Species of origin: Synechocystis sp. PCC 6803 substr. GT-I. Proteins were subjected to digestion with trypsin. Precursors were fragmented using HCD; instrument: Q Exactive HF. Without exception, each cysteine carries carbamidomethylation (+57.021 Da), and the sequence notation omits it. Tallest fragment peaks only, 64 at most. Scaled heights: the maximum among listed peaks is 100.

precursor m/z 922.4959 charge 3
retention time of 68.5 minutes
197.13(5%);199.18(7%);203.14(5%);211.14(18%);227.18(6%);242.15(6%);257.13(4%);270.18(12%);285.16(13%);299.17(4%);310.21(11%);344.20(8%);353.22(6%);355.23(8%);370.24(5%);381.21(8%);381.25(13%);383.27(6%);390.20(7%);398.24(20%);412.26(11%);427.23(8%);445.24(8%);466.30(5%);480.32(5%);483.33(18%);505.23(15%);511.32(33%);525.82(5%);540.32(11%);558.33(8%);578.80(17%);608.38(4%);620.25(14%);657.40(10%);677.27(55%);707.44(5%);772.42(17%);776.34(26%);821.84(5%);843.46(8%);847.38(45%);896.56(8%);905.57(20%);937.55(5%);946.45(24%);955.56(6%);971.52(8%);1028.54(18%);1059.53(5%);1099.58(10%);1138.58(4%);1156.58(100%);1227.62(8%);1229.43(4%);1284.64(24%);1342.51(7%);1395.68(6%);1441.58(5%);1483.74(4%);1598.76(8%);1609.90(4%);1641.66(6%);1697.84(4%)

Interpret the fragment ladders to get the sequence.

Precursor m/z = 922.4959, charge = 3+, neutral mass = 2764.466 Da.

In the y series, reading runs from the C-terminus and begins at water plus a proton (19.018):
y 390.20: +371.18 = residues not identified by this step
y 505.23: +115.03 = D
y 620.25: +115.02 = a gap consistent with D
y 677.27: +57.02 = G
y 776.34: +99.07 = V
y 847.38: +71.04 = A
y 946.45: +99.07 = V
y 1059.53: +113.08 = L/I
y 1156.58: +97.05 = P
y 1227.62: +71.04 = A
y 1284.64: +57.02 = G
y 1483.74: +199.10 = a gap, perhaps A + Q
y 1598.76: +115.02 = D
y 1697.84: +99.08 = V
Final y -> MH+: 1067.63 = residues not identified by this step

b ions: N-terminus first, starting mass one proton (1.007):
b2 227.18: +226.17 = a gap consistent with L/I + L/I
b3 355.23: +128.05 = Q
b4 412.26: +57.03 = G
b5 511.32: +99.06 = V
b6 608.38: +97.06 = P
b7 707.44: +99.06 = V
b9 955.56: +248.12 = a gap, perhaps F + T
b 1609.90: +654.34 = residues not identified by this step

Across the two ladders, b 955.56 to the complement of y 1697.84: 113.08 = L/I

Combined: <226.17>QGVPV<248.12>LVD<199.10>GAPLVAVG<115.02>D<371.18>. These steps give only the mass of each gap. L stands for leucine or isoleucine, which have the same mass.

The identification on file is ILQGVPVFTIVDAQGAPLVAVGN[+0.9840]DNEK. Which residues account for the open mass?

226.17 Da is IL, whose residues add up to 226.168.
248.12 Da is FT, whose residues add up to 248.116.
199.10 Da is AQ, whose residues add up to 199.096.
115.02 Da is N[+0.9840], whose residues add up to 115.027.
371.18 Da is NEK, whose residues add up to 371.180.
The whole peptide comes to 2764.465 Da, against 2764.466 measured.

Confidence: almost certain
Matched peaks: 1156.58 y11, 677.27 y6, 847.38 y8, 511.32 b5, 776.34 y7, 1284.64 y13, 946.45 y9, 398.24 int(LQGV), 483.33 a5, 211.14 int(PL), 578.80 y11^2+, 505.23 y4, 620.25 y5, 285.16 int(QGV), 381.25 int(APLV), 270.18 int(VAV), 310.21 int(PLV), 412.26 b4, 657.40 int(PVFTIV), 445.24 int(PVFT), 1598.76 y16, 355.23 b3, 1227.62 y12, 344.20 int(PVF), 558.33 int(PVFTI), 390.20 y3, 199.18 a2, 1395.68 y14-NH3, 383.27 int(LVAV), 955.56 b9, 242.15 int(LQ), 227.18 b2, 353.22 int(GVPV), 1059.53 y10, 707.44 b7, 480.32 int(PLVAV), 197.13 int(VP), 937.55 b9-H2O, 1483.74 y15, 257.13 int(AQG), 299.17 int(LQG), 1697.84 y17, 1609.90 b16, 1138.58 y11-H2O, 608.38 b6